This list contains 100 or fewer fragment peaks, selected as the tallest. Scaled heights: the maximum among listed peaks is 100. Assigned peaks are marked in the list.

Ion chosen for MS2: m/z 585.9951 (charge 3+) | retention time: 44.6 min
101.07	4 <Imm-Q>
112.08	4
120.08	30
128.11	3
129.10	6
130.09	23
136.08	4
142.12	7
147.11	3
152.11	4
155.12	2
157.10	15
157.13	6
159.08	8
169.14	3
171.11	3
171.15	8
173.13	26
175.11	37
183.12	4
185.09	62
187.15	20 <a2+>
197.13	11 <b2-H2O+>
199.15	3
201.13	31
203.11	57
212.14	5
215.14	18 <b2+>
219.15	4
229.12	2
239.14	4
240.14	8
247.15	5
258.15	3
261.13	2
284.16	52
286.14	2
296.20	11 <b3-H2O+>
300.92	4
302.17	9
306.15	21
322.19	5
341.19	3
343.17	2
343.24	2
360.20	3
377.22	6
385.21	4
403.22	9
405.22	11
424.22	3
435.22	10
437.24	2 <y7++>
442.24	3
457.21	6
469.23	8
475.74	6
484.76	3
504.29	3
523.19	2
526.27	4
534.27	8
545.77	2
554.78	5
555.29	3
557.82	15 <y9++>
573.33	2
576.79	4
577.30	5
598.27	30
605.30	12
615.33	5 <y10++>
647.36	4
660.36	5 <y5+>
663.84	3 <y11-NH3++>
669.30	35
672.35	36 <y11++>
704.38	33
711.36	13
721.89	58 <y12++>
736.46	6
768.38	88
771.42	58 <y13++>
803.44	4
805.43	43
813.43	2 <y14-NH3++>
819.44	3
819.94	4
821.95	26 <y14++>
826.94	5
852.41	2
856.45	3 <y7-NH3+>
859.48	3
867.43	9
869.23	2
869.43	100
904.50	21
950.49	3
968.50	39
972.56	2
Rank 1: LTVVNDQLGRPTWTR, probability 98%
Calculated mass: 1754.9428 Da; Share of listed intensity explained: 21%; Bond coverage: 8 of 14; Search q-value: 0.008; Observed mass: 1754.963 Da; Order taken from the database: Q7-L8, G9-R10, P11-R15

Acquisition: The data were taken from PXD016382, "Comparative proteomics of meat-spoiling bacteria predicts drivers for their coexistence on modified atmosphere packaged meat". Recorded for this sample: material: bacterial cells; medium: meat simulation medium; time: exponential growth phase. The sample was digested using trypsin. Spectra were recorded on Q Exactive HF-X using HCD fragmentation.